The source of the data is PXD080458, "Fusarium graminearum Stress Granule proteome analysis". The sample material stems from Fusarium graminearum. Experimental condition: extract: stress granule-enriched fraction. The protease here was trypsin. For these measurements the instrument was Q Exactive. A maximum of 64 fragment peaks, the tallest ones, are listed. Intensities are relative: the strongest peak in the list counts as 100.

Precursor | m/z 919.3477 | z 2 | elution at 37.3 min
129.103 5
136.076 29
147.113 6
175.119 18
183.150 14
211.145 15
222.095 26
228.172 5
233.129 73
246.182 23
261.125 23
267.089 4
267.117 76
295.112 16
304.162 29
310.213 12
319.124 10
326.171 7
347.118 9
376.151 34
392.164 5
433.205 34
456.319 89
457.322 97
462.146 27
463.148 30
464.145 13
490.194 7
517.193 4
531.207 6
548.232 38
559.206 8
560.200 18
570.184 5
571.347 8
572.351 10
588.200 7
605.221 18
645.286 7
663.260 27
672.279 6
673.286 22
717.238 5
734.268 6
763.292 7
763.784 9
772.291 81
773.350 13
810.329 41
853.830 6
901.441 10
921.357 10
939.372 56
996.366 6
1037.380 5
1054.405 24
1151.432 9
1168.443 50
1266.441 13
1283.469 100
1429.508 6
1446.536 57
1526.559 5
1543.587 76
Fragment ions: 1283.469: y10, 772.291: y12(2+), 1543.587: y12, 267.117: a2, 233.129: internal-YP-CO, 1446.536: y11, 939.372: y7, 1168.443: y9, 810.329: y6, 548.232: y4, 433.205: y3, 376.151: internal-PYD, 304.162: y2, 136.076: Imm-Y, 663.260: y5, 1054.405: y8, 261.125: internal-YP, 175.119: y1, 605.221: internal-PYDND, 295.112: b2, 1266.441: y10-NH3, 921.357: y7-H2O, 763.784: y12-NH3(2+), 763.292: y12-H2O(2+), 490.194: internal-PYDN, 1429.508: y11-NH3, 853.830: y13(2+), 734.268: internal-PYDNDE, 531.207: y4-NH3, 392.164: b3, 1037.380: y8-NH3, 1526.559: y12-NH3
Top candidate: MYPYDNDEFDDEER, very high
Mods: none
Molecular formula: C78H104N18O32S
Theoretical neutral mass: 1836.6785 Da
Precursor error: +1.3 ppm
Intensity explained: 65%
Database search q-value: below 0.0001
From protein: Septin-type G domain-containing protein (FUG_LOCUS355997, A0A2H3FXA9)
Organism: Gibberella zeae
Neutral mass: 1836.681 Da
Stretches of unproven order: none